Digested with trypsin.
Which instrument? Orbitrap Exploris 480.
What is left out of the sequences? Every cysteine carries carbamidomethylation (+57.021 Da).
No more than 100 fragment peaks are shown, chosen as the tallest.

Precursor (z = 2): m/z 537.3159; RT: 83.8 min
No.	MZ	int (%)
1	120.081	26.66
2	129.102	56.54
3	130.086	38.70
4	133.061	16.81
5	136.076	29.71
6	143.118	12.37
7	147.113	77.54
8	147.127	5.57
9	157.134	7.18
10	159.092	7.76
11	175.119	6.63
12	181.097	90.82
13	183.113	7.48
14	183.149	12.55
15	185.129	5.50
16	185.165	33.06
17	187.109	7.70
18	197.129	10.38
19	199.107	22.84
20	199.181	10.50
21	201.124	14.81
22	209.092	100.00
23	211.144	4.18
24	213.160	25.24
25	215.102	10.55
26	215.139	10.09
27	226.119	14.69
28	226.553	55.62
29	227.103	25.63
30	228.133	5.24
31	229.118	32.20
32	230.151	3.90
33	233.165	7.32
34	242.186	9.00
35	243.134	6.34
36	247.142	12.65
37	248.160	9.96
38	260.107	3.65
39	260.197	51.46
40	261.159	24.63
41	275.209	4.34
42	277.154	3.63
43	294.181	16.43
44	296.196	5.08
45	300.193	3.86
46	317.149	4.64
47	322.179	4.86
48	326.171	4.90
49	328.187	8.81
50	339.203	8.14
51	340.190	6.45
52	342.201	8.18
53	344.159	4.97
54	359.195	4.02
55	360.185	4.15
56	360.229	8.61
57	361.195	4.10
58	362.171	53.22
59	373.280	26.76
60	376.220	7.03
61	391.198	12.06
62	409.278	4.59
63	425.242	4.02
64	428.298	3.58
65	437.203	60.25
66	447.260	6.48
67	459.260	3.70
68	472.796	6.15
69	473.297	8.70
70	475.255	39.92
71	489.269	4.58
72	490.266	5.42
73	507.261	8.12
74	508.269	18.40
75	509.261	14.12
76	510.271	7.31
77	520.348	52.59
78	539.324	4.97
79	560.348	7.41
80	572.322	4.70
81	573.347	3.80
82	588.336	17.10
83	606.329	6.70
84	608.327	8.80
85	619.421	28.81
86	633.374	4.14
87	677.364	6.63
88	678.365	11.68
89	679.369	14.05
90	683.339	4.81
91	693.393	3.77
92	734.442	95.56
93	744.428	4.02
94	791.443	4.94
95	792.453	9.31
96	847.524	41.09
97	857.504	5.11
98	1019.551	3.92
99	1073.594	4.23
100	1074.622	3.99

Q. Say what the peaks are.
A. 147.113 y1 +K; 260.197 y2 +I; 373.280 y3 +L; 520.348 y4 +F; 619.421 y5 +V; 734.442 y6 +D; 847.524 y7 +I; 472.796 y8 2+ +P; 227.103 b2 +EP; 340.190 b3 +I; 129.102 y1-H2O; 130.086 y1-NH3; 242.186 y2-H2O; 209.092 b2-H2O; 322.179 b3-H2O; 437.203 b4-H2O; 683.339 b6-H2O; 199.107 a2; 183.149 int PI-CO; 187.109 int DV-CO; 201.124 int ID-CO; 211.144 int PI; 215.102 int DV; 229.118 int ID; 233.165 int FL-CO; 247.142 int VF; 261.159 int FL; 326.171 int PID; 328.187 int IDV; 360.229 int VFL; 362.171 int DVF; 425.242 int PIDV; 475.255 int IDVF; 120.081 Imm-F

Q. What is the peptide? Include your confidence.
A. EPIDVFLIK
Posterior probability: 0.99

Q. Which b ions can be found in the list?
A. b2 and b3.

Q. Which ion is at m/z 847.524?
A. Identity of m/z 847.524: y7 - the last 7 residues (IDVFLIK), charge 1+.

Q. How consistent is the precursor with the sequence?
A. The error is +0.4 ppm, given a calculated m/z of 537.3157.

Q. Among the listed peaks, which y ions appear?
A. y1, y2, y3, y4, y5, y6, y7 and y8.